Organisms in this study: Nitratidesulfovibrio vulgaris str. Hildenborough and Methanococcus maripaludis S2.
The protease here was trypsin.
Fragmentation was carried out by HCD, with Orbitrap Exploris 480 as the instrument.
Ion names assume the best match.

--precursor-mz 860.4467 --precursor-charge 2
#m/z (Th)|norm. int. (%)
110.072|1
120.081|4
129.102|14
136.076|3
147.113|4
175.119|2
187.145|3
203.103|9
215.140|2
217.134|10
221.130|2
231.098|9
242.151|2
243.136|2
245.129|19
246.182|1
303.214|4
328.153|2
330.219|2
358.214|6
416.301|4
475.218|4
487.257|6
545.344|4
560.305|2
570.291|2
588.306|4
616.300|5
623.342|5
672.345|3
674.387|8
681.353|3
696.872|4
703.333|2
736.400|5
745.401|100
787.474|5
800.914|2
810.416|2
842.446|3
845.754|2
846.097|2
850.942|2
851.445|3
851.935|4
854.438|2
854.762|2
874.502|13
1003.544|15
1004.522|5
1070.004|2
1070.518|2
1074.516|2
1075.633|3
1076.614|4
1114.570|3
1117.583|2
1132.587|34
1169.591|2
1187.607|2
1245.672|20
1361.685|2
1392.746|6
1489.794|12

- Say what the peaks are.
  [(120.081, "Imm-F"), (129.102, "y1-H2O"), (147.113, "y1"), (203.103, "a2"), (215.140, "internal IE-CO"), (217.134, "internal PF-CO"), (231.098, "b2"), (243.136, "internal IE"), (245.129, "internal PF"), (303.214, "y2"), (328.153, "b3"), (358.214, "internal PFI"), (416.301, "y3"), (475.218, "b4"), (487.257, "internal EPFI"), (545.344, "y4"), (570.291, "b5-H2O"), (588.306, "b5"), (616.300, "internal PFIEE"), (623.342, "y10(2+)"), (674.387, "y5"), (696.872, "y11(2+)"), (703.333, "internal PFIEES"), (736.400, "y12-H2O(2+)"), (745.401, "y12(2+)"), (787.474, "y6"), (800.914, "y13-H2O(2+)"), (851.445, "precursor-H2O(2+)"), (851.935, "precursor-NH3(2+)"), (874.502, "y7"), (1003.544, "y8"), (1114.570, "y9-H2O"), (1132.587, "y9"), (1245.672, "y10"), (1392.746, "y11"), (1489.794, "y12")]

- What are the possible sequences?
  TEPFIEESIEEIRK [confident]

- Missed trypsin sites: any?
  1, namely after R13.

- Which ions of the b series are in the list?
  b2, b3, b4 and b5.